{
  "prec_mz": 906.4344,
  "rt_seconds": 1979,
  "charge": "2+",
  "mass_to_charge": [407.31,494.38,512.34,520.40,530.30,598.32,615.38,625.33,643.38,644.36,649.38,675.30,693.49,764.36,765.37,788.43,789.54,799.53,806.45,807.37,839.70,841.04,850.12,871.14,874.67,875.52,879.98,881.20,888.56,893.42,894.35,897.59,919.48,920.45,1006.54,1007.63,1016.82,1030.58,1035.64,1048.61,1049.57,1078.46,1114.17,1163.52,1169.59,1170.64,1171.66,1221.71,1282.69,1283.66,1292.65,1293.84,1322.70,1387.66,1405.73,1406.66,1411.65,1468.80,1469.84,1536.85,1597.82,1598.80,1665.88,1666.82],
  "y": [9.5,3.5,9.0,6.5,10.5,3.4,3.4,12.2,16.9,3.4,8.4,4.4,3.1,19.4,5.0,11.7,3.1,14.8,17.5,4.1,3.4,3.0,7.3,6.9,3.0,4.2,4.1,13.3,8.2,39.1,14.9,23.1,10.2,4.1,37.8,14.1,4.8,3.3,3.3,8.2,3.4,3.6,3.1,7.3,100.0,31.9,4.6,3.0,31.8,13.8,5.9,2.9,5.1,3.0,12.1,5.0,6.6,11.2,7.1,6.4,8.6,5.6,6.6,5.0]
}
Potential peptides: {"ITEGEIYIEDELMEK": 0.99}
Mods: none; Molecular formula: C79H126N16O30S; Calculated mass: 1810.8546 Da; Precursor mass error: -0.2 ppm; Explained intensity: 88%; Order taken from the database: none
Fragment matches: [(1169.59, "y9"), (893.42, "y7"), (1006.54, "y8"), (1170.64, "y9 isotope"), (1282.69, "y10"), (897.59, "precursor-18^2+"), (764.36, "y6"), (806.45, "b7"), (643.38, "b6"), (894.35, "y7 isotope"), (799.53, "y13^2+"), (1007.63, "y8 isotope"), (1283.66, "y10 isotope"), (625.33, "b6-18"), (1405.73, "b12"), (788.43, "b7-18"), (1468.80, "y12"), (530.30, "b5"), (919.48, "b8"), (407.31, "y3"), (512.34, "b5-18"), (1597.82, "y13"), (649.38, "y5"), (1048.61, "b9"), (850.12, "y14^2+"), (1163.52, "b10"), (1469.84, "y12 isotope"), (1665.88, "b14"), (1411.65, "y11"), (520.40, "y4"), (1536.85, "b13"), (1292.65, "b11"), (1598.80, "y13 isotope"), (765.37, "y6 isotope"), (1406.66, "b12 isotope"), (1666.82, "b14 isotope"), (875.52, "y7-18"), (807.37, "b7 isotope"), (920.45, "b8 isotope"), (644.36, "b6 isotope"), (1049.57, "b9 isotope"), (615.38, "a6"), (1030.58, "b9-18"), (789.54, "b7-18 isotope"), (1387.66, "b12-18"), (1293.84, "b11 isotope")]

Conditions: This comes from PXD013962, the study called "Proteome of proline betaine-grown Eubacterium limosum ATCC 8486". Species: Eubacterium limosum. The sample: strain: ATCC 8486; material: cells; medium: defined medium with 50 mM proline betaine; treatment: growth substrate proline betaine. Digestion was done with trypsin. MS used: Orbitrap Fusion. Fragment m/z values are accurate only to about 0.5.